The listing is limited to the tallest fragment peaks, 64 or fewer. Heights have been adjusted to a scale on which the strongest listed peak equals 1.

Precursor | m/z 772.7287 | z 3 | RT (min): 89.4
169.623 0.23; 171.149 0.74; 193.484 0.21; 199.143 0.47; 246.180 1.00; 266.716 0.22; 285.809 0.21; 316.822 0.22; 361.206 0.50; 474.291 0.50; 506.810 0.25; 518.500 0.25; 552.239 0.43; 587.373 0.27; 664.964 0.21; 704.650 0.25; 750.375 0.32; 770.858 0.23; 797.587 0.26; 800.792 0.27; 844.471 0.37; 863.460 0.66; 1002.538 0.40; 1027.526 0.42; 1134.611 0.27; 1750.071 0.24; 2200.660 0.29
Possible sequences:
* VVLGEHDLYSNSGTEQIIDVK - fairly confident
Theoretical neutral mass: 2315.1645 Da; Error: -0.1 ppm; Intensity explained: 54%; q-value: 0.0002; Organism: Sparus aurata
Marked peaks:
| m/z | ion |
|---|---|
| 171.15 | a2 |
| 199.14 | b2 |
| 246.18 | y2 |
| 361.21 | y3 |
| 474.29 | y4 |
| 587.37 | y5 |
| 750.38 | b7 |
| 844.47 | y7 |
| 863.46 | b8 |
| 1002.54 | y9 |

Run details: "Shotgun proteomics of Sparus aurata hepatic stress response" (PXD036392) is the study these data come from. Biological source: Sparus aurata. Experimental condition: material: liver; trial: hypoxia; time: 48 h. The digesting enzyme was trypsin. Recorded on Q Exactive.